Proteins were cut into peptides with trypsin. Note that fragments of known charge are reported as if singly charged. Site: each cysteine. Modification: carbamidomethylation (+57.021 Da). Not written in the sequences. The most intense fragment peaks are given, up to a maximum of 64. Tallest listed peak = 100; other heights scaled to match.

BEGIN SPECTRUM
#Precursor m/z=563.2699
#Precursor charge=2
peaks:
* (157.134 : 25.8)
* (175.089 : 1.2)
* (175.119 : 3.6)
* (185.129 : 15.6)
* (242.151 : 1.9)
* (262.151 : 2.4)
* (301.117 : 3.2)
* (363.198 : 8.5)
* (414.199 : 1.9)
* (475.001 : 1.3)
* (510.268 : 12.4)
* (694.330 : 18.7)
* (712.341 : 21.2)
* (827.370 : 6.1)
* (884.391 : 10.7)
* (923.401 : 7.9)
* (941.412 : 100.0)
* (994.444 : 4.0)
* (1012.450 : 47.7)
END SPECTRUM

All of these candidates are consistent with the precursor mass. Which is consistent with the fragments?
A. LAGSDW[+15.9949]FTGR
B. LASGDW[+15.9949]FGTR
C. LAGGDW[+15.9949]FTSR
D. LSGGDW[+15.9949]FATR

Choice C (LAGGDW[+15.9949]FTSR). Matching b and y ions: 6 for A, 4 for B, 12 for C and 2 for D.

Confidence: 0.90
Peak labels:
- 157.134: a2
- 175.119: y1
- 185.129: b2
- 242.151: b3
- 262.151: y2
- 301.117: int AGGD
- 363.198: y3
- 414.199: b5
- 510.268: y4
- 694.330: y5-H2O
- 712.341: y5
- 827.370: y6
- 884.391: y7
- 923.401: y8-H2O
- 941.412: y8
- 994.444: y9-H2O
- 1012.450: y9